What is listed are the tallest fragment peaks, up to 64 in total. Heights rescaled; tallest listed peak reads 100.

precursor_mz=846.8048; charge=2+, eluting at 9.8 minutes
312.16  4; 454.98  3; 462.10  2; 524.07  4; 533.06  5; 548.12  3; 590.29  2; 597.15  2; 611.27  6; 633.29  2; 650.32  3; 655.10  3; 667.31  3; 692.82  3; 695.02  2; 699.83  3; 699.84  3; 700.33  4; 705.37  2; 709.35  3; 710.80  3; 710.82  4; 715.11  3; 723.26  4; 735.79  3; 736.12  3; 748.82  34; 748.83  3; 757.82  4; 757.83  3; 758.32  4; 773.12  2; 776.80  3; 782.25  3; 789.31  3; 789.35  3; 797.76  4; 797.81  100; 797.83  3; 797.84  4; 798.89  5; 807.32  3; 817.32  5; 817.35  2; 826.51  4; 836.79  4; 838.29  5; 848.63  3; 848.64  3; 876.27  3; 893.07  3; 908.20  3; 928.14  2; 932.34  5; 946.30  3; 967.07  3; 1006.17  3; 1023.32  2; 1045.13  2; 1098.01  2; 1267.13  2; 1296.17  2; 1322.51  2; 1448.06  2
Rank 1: Y[+79.9663]EM[+15.9949]LQDNVEGY[+79.9663]R
Probability correct: 60%
Other contenders: n/a
Precursor neutral mass: 1691.595 Da
Ion assignments:
* 817.32 = y6
* 932.34 = y7
* 876.27 = b6
* 797.81 = parent-H3PO4++
* 838.29 = parent-NH3++

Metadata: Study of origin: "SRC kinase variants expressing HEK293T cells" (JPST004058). Sample organism: Homo sapiens. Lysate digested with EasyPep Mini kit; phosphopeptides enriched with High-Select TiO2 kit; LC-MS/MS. The sample was digested using trypsin.